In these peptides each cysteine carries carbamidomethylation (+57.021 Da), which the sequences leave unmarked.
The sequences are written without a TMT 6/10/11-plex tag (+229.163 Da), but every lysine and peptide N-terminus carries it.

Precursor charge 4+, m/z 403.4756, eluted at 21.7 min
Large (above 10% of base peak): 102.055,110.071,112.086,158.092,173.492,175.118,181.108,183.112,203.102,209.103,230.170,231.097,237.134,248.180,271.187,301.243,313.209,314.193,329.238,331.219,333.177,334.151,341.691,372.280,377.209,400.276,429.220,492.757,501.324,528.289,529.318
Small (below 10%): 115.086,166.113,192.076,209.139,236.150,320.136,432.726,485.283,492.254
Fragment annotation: {"175.12": "y1", "331.22": "y2", "166.11": "y2^2", "341.69": "y5^2", "377.21": "y6^2", "492.25": "y8^2", "329.24": "b1", "400.28": "b2", "529.32": "b3", "158.09": "y1-17", "313.21": "y2-18", "314.19": "y2-17", "429.22": "y3-17", "528.29": "y4-17", "333.18": "y5-17^2", "432.73": "y7-18^2", "301.24": "a1", "372.28": "a2", "501.32": "a3", "181.11": "internal AH-28", "203.10": "internal TE-28", "209.10": "internal AH", "209.14": "internal HV-28", "231.10": "internal TE", "237.13": "internal HV", "102.06": "immonium E", "110.07": "immonium H", "112.09": "immonium R-17", "230.17": "cleaved tag", "492.76": "y8^2+i"}
ID: VAEVTEAHVDRR
Reliability: secure
Modified residues: only the fixed ones | Elemental formula: C65[13C]4H116N21[15N]O22 | Precursor error: -0.4 ppm | Intensity explained: 88% | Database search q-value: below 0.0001

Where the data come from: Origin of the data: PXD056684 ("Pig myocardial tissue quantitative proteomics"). Sample origin: Sus scrofa domesticus. Sample conditions: strain: Large White; material: myocardial tissue. Cleavage enzyme: trypsin. Peptides were fragmented with HCD and the spectra were recorded on Orbitrap Fusion.